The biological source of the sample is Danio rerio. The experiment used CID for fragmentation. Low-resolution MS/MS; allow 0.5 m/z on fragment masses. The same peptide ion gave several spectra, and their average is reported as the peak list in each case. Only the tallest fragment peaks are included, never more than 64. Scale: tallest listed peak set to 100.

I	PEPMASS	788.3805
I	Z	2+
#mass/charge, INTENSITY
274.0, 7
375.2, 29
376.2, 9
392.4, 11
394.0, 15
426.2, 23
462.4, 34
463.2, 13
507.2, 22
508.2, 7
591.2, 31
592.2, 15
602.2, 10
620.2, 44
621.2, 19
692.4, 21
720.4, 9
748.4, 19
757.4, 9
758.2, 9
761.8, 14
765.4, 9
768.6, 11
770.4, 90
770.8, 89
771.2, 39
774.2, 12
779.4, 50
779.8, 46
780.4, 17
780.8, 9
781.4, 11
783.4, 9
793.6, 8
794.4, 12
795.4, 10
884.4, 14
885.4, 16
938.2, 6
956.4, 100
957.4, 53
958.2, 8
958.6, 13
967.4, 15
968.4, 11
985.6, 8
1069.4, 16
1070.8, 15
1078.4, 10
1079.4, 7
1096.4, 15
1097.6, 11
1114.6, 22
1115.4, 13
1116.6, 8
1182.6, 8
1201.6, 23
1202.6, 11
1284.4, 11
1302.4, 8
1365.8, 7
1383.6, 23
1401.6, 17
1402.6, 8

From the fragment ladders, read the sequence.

The precursor's neutral mass is 1574.746 Da, given m/z 788.3805 and charge 2+.

Series: y; read from: C-terminus; start: water plus a proton (19.018):
y2 274.0: +255.0 = maybe R + V; order not shown
y3 375.2: +101.2 = T
y4 462.4: +87.2 = S
y5 591.2: +128.8 = E
y6 692.4: +101.2 = T
y7 793.6: +101.2 = T
y8 956.4: +162.8 = Y
y9 1069.4: +113.0 = L/I
y10 1182.6: +113.2 = L/I
Mass difference, last y ion to MH+: 393.2 = residues not identified by this step

Beginning at a proton (1.007), read the b ions from the N-terminus:
b ion 394.0: +393.0 = residues not identified by this step
b ion 507.2: +113.2 = L/I
b ion 620.2: +113.0 = L/I
b ion 783.4: +163.2 = Y
b ion 884.4: +101.0 = T
b ion 985.6: +101.2 = T
b ion 1114.6: +129.0 = E
b ion 1201.6: +87.0 = S
b ion 1302.4: +100.8 = T
b ion 1401.6: +99.2 = V
The whole peptide (MH+ - H2O) lies 156.1 above the last b ion, matching R

From these steps alone: [gap 393.0]LLYTTESTVR. L = Leu or Ile.

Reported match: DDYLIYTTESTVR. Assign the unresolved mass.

393.0 = DDY (calculated 393.117)
Its calculated mass is 1574.746 Da, and the precursor gives 1574.746.

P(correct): 99%
Interpreted peaks: 274.0: y2, 375.2: y3, 462.4: y4, 591.2: y5, 692.4: y6, 793.6: y7, 956.4: y8, 1069.4: y9, 1182.6: y10, 394.0: b3, 507.2: b4, 620.2: b5, 783.4: b6, 884.4: b7, 985.6: b8, 1114.6: b9, 1201.6: b10, 1302.4: b11, 1401.6: b12, 938.2: y8-H2O, 602.2: b5-H2O, 765.4: b6-H2O, 967.4: b8-H2O, 1096.4: b9-H2O, 1284.4: b11-H2O, 1383.6: b12-H2O, 779.4: p-H2O++, 463.2: y4 isotope, 508.2: b4 isotope, 621.2: b5 isotope, 957.4: y8 isotope, 968.4: b8-H2O isotope, 1097.6: b9-H2O isotope, 1115.4: b9 isotope, 1202.6: b10 isotope, 1402.6: b12 isotope